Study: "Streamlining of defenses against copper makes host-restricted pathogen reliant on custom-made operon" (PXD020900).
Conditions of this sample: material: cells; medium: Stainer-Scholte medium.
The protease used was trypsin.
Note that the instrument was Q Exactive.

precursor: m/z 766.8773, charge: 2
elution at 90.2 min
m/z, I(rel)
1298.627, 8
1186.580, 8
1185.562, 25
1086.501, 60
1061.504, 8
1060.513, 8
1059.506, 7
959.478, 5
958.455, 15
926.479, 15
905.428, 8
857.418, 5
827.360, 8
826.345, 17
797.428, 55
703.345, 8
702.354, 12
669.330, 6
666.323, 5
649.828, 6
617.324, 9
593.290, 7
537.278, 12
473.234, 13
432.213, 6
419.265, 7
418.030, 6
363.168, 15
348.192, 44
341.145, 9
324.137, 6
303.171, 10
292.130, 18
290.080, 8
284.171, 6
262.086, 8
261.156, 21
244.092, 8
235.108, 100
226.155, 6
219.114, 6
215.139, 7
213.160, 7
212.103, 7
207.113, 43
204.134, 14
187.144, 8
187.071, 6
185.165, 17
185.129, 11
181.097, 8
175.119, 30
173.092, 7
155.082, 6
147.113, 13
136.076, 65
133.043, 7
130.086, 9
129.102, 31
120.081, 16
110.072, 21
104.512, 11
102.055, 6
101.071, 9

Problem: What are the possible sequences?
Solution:
- YALVC[Carbamidomethyl]EPARPN[Deamidated]GGK (prob. 0.95)

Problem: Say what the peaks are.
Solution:
147.113 y1
204.134 y2
261.156 y3
473.234 y5
797.428 y8
926.479 y9
1086.501 y10
1185.562 y11
593.290 y11^2
649.828 y12^2
235.108 b2
348.192 b3
1060.513 b9
129.102 y1-H2O
130.086 y1-NH3
207.113 a2
185.129 AL internal
185.165 LV-CO internal
213.160 LV internal
262.086 C[Carbamidomethyl]E-CO internal
290.080 C[Carbamidomethyl]E internal
537.278 PARPN[Deamidated] internal
102.055 immonium E
133.043 immonium C(cam)
136.076 immonium Y

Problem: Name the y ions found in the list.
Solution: y1, y2, y3, y5, y8, y9, y10, y11 and y12.

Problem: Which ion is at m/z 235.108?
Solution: The peak at m/z 235.108 is assigned to b2, which represents the first 2 residues (YA), charge 1+.

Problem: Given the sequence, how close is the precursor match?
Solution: The expected m/z is 766.8799, making the error -3.4 ppm.

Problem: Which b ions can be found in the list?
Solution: b2, b3 and b9.